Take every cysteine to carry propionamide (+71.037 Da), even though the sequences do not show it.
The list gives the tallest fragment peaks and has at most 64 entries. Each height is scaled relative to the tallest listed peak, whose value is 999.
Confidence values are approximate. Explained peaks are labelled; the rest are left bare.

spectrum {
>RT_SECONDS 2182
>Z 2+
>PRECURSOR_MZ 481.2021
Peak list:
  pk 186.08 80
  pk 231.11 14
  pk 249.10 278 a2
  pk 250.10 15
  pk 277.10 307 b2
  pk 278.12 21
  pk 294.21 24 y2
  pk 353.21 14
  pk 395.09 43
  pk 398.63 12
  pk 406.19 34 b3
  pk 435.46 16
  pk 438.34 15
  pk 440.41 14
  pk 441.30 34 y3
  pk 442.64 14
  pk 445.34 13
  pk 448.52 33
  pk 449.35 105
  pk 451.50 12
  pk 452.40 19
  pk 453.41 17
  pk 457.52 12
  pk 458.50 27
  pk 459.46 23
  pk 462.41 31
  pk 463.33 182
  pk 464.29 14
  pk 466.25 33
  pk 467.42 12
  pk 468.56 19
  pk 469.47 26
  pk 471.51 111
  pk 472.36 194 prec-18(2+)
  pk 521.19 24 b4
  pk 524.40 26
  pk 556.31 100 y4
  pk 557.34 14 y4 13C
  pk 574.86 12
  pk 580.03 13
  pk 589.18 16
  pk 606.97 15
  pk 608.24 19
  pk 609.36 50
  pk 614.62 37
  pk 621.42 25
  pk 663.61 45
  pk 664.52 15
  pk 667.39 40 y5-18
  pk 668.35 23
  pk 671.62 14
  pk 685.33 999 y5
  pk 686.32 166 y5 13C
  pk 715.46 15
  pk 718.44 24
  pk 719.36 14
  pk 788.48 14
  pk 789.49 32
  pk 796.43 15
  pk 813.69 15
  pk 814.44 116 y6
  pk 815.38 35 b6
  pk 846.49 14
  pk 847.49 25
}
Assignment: FEEDM(ox)FK
Confidence in the match: 99%
Also possible: none found
Formula: C43H60N8O15S | Calculated mass: 960.3899 Da | Mass error: -0.2 ppm | Backbone bonds with an ion: 6 of 6 | Measured neutral mass: 960.390 Da | Order taken from the database: none

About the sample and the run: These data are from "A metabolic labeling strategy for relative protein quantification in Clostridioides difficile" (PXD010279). Organism(s): Clostridioides difficile 630. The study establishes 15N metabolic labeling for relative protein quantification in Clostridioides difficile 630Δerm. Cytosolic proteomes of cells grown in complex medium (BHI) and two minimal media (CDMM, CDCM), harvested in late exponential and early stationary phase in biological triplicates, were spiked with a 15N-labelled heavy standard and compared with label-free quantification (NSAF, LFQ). Experimental condition: strain: 630Δerm; material: cells; extract: cytosolic protein fraction; medium: brain heart infusion (BHI) complex medium; time: late exponential phase; internal standard: 15N-labelled cells grown on 15N-CDCM. The enzyme used for digestion was trypsin. Run on LTQ Orbitrap Velos, fragmented with CID. Fragment masses are of low resolution, good to about 0.5 m/z.